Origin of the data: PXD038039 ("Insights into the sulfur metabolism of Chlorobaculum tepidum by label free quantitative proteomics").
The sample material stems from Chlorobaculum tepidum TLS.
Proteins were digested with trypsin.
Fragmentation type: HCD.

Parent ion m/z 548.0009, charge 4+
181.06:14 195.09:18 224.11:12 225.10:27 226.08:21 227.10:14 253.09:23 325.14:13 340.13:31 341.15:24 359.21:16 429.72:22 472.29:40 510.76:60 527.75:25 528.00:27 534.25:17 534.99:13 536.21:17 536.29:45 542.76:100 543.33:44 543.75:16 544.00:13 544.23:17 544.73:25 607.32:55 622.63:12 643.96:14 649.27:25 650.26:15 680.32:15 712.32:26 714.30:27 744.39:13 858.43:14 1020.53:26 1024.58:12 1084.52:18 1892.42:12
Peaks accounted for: 536.29 -> y4, 607.32 -> y5, 744.39 -> y6, 858.43 -> y7, 429.72 -> y7²⁺, 1084.52 -> y9, 542.76 -> y9²⁺, 712.32 -> y12²⁺, 359.21 -> y3-CH4SO, 472.29 -> y4-CH4SO, 543.33 -> y5-CH4SO, 1020.53 -> y9-CH4SO, 510.76 -> y9-CH4SO²⁺, 534.25 -> y9-NH3²⁺, 680.32 -> y12-CH4SO²⁺, 225.10 -> b2-H2O, 226.08 -> b2-NH3, 649.27 -> b6-H2O, 650.26 -> b6-NH3, 325.14 -> b6-H2O²⁺, 544.23 -> b10-H2O²⁺, 544.73 -> b10-NH3²⁺, 714.30 -> b13-H2O²⁺, 543.75 -> precursor-NH3⁴⁺, 195.09 -> int(GH), 227.10 -> int(PE), 253.09 -> int(HD), 340.13 -> int(SHD), 341.15 -> int(PEN), 544.00 -> precursor-NH3⁴⁺ 13C
Leading candidate: QNETGHVSHDPENHALM[+15.9949]TR, high
Molecular formula: C88H137N31O33S; Error: +1.3 ppm; Share of listed intensity explained: 84%; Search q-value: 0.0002; Organism: Chlorobaculum tepidum